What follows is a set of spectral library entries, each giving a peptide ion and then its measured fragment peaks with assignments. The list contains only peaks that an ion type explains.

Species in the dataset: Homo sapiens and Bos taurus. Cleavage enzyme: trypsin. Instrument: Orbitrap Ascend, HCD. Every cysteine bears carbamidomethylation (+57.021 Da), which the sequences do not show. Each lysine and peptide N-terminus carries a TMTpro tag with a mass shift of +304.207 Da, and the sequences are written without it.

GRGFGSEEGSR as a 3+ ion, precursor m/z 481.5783
158.091: 43% "y1-NH3+"
175.118: 100% "y1+"
259.670: 30% "b2++"
279.664: 15% "b3-NH3++"
301.161: 10% "y3-H2O+"
319.169: 58% "y3+"
433.740: 15% "b6++"
448.213: 33% "y4+"
475.575: 37% "p-H2O+++"
498.259: 20% "b7++"
501.307: 28% "b2-NH3+"
562.781: 45% "b8++"
591.293: 28% "b9++"
626.295: 11% "b10-NH3++"
634.805: 31% "b10++"
635.306: 48% "b10++ M+1"
664.285: 18% "y6+"
721.309: 37% "y7+"
925.396: 41% "y9+"
Posterior probability: 0.99

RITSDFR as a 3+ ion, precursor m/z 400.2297
157.107: 3% "y1-H2O+"
158.090: 12% "y1-NH3+"
175.118: 40% "y1+"
231.160: 8% "b1++"
322.183: 100% "y2+"
439.252: 58% "b5++"
524.249: 6% "y4+"
625.297: 12% "y5+"
738.374: 4% "y6+"
Posterior probability: 0.95

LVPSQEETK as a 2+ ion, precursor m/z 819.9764
305.212: 12% "whole tag"
390.300: 10% "a1+"
418.295: 46% "b1+"
451.319: 13% "y1+"
517.362: 73% "b2+"
552.368: 8% "y2+"
611.324: 4% "y8++"
681.402: 9% "y3+"
810.439: 6% "y4+"
810.955: 12% "p-H2O++"
811.458: 14% "p-NH3++"
1087.575: 5% "b7+"
1122.592: 100% "y7+"
1188.624: 6% "b8+"
1221.644: 15% "y8+"
Posterior probability: 0.99

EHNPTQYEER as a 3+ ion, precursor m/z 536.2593
171.112: 9% "internal-PT-CO"
175.117: 16% "y1+"
199.108: 4% "internal-PT"
277.157: 5% "b2-H2O++"
286.159: 55% "b2++"
304.158: 21% "y2+"
343.180: 95% "b3++"
391.706: 5% "b4++"
406.259: 5% "a1+"
433.219: 16% "b5-H2O++"
434.251: 63% "b1+"
442.222: 4% "b5++"
461.710: 29% "y7++"
497.256: 7% "b6-H2O++"
506.269: 7% "b6++"
530.261: 20% "p-H2O+++"
530.587: 44% "p-NH3+++"
543.318: 9% "a2+"
571.312: 48% "b2+"
596.256: 24% "y4+"
657.363: 6% "a3+"
685.348: 33% "b3+"
706.305: 7% "y5-H2O+"
707.301: 8% "y5-NH3+"
724.325: 30% "y5+"
825.365: 29% "y6+"
905.398: 5% "y7-NH3+"
922.419: 100% "y7+"
1036.479: 9% "y8+"
Posterior probability: 0.99

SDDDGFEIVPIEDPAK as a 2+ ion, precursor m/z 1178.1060
305.212: 14% "whole tag"
392.244: 7% "b1+"
451.315: 30% "y1+"
507.270: 8% "b2+"
522.354: 3% "y2+"
619.403: 100% "y3+"
622.288: 12% "b3+"
734.421: 15% "y4+"
737.318: 26% "b4+"
794.342: 3% "b5+"
863.466: 7% "y5+"
913.416: 5% "a6+"
941.411: 13% "b6+"
1070.472: 27% "b7+"
1073.611: 76% "y7+"
1169.605: 32% "p-NH3++"
1172.663: 15% "y8+"
1183.544: 36% "b8+"
1282.607: 82% "b9+"
1285.765: 3% "y9+"
1492.738: 6% "b11+"
1618.896: 6% "y12+"
1619.910: 8% "y12+ M+1"
1736.783: 21% "b13+"
Posterior probability: 0.99

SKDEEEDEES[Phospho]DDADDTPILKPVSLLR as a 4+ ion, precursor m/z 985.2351
175.117: 8% "y1+"
305.211: 4% "whole tag"
470.286: 9% "b3++"
488.314: 3% "y4+"
534.808: 3% "b4++"
558.868: 2% "y7++"
599.331: 4% "b5++"
615.413: 2% "y8++"
663.844: 3% "b6++"
664.349: 4% "b6++ M+1"
684.433: 17% "y6+"
720.477: 8% "y10++"
721.361: 13% "b7++"
756.523: 2% "internal-PILK"
771.001: 16% "y11++"
785.882: 6% "b8++"
828.517: 6% "y12++"
850.404: 4% "b9++"
921.541: 5% "y14++"
939.570: 2% "b3+"
942.427: 5% "b11-H3PO4++"
960.742: 40% "p-H3PO4++++"
960.993: 100% "p-H3PO4++++ M+1"
961.243: 100% "p-H3PO4++++ M+2"
979.060: 5% "y15++"
980.727: 2% "p-H2O++++"
980.982: 6% "p-NH3++++"
991.419: 2% "b11++"
999.936: 3% "b12-H3PO4++"
1035.463: 4% "b13-H3PO4++"
1092.971: 4% "b14-H3PO4++"
1116.733: 4% "y7+"
1150.481: 7% "b15-H3PO4++"
1199.470: 3% "b15++"
1229.804: 4% "y8+"
1439.945: 6% "y10+"
1451.204: 2% "y23-H3PO4++"
1541.003: 2% "y11+"
1764.852: 3% "y25-H2O++"
Posterior probability: 0.99